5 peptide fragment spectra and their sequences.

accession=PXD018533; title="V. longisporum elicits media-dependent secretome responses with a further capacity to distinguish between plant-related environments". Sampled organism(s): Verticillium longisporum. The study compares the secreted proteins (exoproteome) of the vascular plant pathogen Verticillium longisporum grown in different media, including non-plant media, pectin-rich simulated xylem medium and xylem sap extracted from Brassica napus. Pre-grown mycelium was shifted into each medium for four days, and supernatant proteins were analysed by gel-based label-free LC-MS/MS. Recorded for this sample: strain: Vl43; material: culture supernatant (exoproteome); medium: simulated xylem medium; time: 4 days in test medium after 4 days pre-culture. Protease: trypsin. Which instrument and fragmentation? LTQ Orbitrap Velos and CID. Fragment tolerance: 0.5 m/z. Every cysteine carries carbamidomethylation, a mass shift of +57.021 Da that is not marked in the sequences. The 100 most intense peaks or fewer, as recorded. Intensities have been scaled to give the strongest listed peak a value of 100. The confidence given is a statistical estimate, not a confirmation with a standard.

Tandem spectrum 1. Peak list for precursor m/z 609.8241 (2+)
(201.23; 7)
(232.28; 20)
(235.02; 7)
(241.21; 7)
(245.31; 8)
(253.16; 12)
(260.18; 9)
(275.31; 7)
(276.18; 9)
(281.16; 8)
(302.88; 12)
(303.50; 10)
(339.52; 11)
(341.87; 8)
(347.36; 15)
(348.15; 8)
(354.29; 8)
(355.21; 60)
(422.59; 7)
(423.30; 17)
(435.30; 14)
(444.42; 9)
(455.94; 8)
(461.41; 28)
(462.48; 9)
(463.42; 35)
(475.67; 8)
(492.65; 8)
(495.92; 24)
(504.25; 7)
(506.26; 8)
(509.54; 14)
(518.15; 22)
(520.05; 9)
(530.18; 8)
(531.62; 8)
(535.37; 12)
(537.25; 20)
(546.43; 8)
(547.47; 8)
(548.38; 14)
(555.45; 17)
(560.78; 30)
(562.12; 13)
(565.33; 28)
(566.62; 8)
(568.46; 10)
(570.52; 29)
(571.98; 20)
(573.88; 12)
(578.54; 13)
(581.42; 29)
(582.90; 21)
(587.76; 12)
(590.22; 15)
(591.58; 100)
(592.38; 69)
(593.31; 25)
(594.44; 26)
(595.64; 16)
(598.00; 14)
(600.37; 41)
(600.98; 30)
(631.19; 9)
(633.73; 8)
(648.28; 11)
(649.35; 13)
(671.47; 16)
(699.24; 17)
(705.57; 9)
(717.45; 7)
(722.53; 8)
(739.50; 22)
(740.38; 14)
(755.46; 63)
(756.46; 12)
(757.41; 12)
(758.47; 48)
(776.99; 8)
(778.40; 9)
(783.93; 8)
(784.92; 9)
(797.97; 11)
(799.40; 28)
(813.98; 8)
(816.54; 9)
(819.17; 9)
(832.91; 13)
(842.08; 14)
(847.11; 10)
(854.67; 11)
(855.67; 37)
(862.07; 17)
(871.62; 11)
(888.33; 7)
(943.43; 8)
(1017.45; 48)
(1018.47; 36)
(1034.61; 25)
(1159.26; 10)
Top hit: ALYLSTFFEK (0.99)
Modified residues: none
Elemental formula: C60H87N11O16
Residues whose order the peaks leave open: A1-L2, E9-K10
Labelled peaks: 276.18 = y2, 423.30 = y3, 461.41 = b4, 462.48 = b4 isotope, 548.38 = b5, 570.52 = y4, 600.37 = precursor-H2O^2, 649.35 = b6, 671.47 = y5, 758.47 = y6, 871.62 = y7, 943.43 = b8, 1034.61 = y8

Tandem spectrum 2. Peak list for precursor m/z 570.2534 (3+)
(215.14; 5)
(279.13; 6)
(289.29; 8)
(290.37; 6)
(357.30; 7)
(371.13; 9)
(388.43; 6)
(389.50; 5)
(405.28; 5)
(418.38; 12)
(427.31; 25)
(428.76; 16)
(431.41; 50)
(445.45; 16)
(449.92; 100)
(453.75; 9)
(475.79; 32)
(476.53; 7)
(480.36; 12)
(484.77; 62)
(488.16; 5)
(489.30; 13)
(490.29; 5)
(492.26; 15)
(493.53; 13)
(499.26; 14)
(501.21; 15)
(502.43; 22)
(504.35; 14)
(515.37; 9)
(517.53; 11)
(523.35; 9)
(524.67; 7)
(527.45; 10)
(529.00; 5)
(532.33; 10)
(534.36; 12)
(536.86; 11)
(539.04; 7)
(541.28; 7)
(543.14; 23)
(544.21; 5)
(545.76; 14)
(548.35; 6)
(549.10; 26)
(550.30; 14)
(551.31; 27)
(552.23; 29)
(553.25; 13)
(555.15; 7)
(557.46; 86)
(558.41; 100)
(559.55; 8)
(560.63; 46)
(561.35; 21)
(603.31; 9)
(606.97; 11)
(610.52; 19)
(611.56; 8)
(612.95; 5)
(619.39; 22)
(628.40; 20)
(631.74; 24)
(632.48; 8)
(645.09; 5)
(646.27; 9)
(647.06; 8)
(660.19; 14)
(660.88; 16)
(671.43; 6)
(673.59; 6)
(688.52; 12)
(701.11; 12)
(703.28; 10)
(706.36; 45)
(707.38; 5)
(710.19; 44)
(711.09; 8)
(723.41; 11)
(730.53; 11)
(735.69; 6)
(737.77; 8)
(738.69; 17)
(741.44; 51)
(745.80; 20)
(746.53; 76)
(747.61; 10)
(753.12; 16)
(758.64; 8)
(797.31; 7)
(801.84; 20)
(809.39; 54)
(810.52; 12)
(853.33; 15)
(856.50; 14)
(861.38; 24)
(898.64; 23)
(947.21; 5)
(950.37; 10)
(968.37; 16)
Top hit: ERGGDLLDM(ox)SDDVDR (0.99)
Modified residues: oxidation on M9
Elemental formula: C66H109N21O30S
Residues whose order the peaks leave open: E1-D5, D14-R15
Labelled peaks: 427.31 = y7^2, 428.76 = b8^2, 484.77 = y8^2, 502.43 = b9^2, 504.35 = y4, 515.37 = b5, 541.28 = y9^2, 545.76 = b10^2, 603.31 = b11^2, 619.39 = y5, 628.40 = b6, 660.88 = b12^2, 706.36 = y6, 707.38 = y6 isotope, 710.19 = b13^2, 741.44 = b7, 853.33 = y7, 856.50 = b8, 968.37 = y8

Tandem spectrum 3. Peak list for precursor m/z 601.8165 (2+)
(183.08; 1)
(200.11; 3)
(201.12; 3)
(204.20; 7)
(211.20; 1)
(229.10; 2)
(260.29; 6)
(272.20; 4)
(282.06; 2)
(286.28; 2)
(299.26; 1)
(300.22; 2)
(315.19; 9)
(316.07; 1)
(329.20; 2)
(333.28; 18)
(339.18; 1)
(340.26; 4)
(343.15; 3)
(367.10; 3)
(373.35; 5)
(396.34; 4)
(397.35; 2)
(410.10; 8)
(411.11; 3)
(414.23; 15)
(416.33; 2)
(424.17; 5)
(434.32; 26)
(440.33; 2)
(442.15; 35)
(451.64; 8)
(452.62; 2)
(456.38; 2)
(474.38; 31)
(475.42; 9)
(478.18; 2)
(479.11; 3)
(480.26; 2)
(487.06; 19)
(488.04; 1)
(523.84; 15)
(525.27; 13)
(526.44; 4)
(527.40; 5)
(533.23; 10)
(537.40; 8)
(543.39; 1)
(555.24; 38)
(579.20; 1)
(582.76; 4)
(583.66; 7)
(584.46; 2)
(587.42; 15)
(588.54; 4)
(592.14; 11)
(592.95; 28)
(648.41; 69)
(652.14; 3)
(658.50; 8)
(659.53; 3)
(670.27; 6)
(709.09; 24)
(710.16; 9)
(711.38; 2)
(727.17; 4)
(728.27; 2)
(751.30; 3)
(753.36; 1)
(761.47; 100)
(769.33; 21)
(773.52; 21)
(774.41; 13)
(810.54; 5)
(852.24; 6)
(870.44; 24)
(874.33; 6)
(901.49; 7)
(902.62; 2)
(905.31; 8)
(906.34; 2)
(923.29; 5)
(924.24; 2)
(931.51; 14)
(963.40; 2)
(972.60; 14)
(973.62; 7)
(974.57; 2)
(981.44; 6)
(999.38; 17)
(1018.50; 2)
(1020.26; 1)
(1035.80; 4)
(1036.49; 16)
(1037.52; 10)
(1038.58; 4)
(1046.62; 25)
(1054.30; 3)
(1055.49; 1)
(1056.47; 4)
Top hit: GVDGLLDVTEGK (0.99)
Modified residues: none
Elemental formula: C51H87N13O20
Residues whose order the peaks leave open: G1-V2, G4-L5
Labelled peaks: 204.20 = y2, 272.20 = b3, 315.19 = y3-H2O, 333.28 = y3, 414.23 = a5, 424.17 = b5-H2O, 434.32 = y4, 442.15 = b5, 523.84 = y10^2, 533.23 = y5, 537.40 = b6-H2O, 555.24 = b6, 592.95 = precursor-H2O^2, 648.41 = y6, 670.27 = b7, 761.47 = y7, 769.33 = b8, 870.44 = b9, 931.51 = y9, 981.44 = b10-H2O, 999.38 = b10, 1046.62 = y10, 1056.47 = b11

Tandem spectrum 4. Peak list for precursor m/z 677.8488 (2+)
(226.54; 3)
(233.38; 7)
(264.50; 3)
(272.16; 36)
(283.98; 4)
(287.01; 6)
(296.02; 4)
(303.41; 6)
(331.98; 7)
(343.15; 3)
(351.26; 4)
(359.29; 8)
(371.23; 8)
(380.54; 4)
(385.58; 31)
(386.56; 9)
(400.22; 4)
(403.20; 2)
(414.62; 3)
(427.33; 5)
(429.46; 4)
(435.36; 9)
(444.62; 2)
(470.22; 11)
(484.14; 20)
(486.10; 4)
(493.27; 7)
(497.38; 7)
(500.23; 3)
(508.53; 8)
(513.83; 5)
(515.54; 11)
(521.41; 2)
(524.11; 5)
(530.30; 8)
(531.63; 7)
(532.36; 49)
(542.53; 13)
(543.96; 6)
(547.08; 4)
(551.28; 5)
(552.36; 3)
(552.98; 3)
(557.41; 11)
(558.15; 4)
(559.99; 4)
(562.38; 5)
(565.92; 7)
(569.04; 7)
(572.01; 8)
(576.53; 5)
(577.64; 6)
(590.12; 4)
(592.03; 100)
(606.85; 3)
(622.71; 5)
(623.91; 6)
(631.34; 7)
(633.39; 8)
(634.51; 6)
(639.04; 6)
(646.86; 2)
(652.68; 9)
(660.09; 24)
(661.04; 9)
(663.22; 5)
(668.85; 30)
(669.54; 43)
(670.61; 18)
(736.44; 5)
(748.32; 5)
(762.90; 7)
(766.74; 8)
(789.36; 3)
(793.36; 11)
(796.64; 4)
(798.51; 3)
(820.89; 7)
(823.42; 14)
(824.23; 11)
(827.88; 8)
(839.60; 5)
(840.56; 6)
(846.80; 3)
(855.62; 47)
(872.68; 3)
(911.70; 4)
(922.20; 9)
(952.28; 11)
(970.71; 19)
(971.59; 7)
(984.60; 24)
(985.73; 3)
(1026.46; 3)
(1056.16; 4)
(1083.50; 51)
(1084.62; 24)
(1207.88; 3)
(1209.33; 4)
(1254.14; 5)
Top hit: GDVVEWHFLPR (0.99)
Modified residues: none
Elemental formula: C64H91N17O16
Residues whose order the peaks leave open: G1-D2, W6-H7, L9-R11
Labelled peaks: 272.16 = y2 or b3, 343.15 = a4, 371.23 = b4, 385.58 = y3, 386.56 = y3 isotope, 500.23 = b5, 532.36 = y4, 542.53 = y8^2 or b9^2, 592.03 = y9^2, 668.85 = precursor-H2O^2, 823.42 = b7, 855.62 = y6, 952.28 = b8-H2O, 970.71 = b8, 971.59 = b8 isotope, 984.60 = y7, 985.73 = y7 isotope, 1083.50 = y8 or b9

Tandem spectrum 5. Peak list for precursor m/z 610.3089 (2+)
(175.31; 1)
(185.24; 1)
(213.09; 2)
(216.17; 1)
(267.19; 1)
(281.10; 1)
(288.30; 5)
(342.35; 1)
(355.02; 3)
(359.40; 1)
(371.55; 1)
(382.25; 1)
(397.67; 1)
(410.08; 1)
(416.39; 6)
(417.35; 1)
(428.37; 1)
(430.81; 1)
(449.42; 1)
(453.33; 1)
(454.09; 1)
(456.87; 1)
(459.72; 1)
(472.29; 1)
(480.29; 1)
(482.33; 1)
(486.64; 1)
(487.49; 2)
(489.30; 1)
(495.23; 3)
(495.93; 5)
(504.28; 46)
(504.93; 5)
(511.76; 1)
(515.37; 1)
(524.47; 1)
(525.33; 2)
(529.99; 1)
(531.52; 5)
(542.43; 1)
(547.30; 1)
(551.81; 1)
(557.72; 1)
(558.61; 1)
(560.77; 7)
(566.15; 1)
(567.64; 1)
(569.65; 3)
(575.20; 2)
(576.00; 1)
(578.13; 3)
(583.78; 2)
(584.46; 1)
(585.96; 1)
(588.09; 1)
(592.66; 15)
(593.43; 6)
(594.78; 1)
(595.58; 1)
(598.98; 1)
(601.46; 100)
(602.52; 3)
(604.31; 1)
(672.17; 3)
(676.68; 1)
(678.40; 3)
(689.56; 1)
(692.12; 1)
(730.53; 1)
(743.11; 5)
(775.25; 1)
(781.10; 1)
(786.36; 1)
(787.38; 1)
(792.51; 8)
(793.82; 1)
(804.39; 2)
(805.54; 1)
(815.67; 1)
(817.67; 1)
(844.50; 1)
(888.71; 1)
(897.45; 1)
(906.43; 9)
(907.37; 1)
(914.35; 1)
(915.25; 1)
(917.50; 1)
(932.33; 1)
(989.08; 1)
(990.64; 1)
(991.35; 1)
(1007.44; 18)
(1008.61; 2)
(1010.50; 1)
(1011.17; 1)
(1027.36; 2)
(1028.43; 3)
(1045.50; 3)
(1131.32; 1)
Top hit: VLTNNM(ox)DGALR (0.99)
Modified residues: oxidation on M6
Elemental formula: C49H86N16O18S
Residues whose order the peaks leave open: G8-A9
Labelled peaks: 288.30 = y2, 416.39 = y4, 417.35 = y4 isotope, 504.28 = y9^2, 531.52 = y5, 560.77 = y10^2, 601.46 = precursor-H2O^2, 678.40 = y6, 792.51 = y7, 906.43 = y8, 907.37 = y8 isotope, 1007.44 = y9, 1008.61 = y9 isotope, 1028.43 = b10-NH3, 1045.50 = b10